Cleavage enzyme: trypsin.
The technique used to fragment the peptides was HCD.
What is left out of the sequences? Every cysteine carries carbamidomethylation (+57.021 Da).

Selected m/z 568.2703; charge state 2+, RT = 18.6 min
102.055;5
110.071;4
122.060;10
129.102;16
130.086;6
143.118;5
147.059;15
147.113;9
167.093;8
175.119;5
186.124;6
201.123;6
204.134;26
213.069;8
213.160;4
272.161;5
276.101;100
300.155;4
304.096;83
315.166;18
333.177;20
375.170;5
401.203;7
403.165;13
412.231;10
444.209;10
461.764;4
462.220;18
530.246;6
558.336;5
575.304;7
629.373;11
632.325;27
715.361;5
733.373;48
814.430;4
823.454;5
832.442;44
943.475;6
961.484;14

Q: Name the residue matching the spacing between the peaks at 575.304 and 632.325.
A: Observed difference: 57.021. Matching residue: glycine (G). Residue mass: 57.021.

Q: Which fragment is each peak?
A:
- y1 +K, 147.11
- y2 +G, 204.13
- y3 +E, 333.18
- y4 +E, 462.22
- y5 +L, 575.30
- y6 +G, 632.33
- y7 +T, 733.37
- y8 +V, 832.44
- y9 +E, 961.48
- b2 +[Carbamyl]-ME, 304.10
- b3 +V, 403.17
- y1-H2O, 129.10
- y1-NH3, 130.09
- y2-H2O, 186.12
- y3-H2O, 315.17
- y4-H2O, 444.21
- y7-H2O, 715.36
- y8-H2O, 814.43
- y9-H2O, 943.48
- a1, 147.06
- a2, 276.10
- a3, 375.17
- internal VT, 201.12
- internal TGL, 272.16
- internal GLE, 300.16
- internal TGLE, 401.20
- immonium E, 102.06

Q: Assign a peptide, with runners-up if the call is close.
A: [Carbamyl]-MEVTGLEEGK
Confidence in the match: near certain

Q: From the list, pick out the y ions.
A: y1, y2, y3, y4, y5, y6, y7, y8 and y9.

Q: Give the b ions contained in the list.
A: b2 and b3.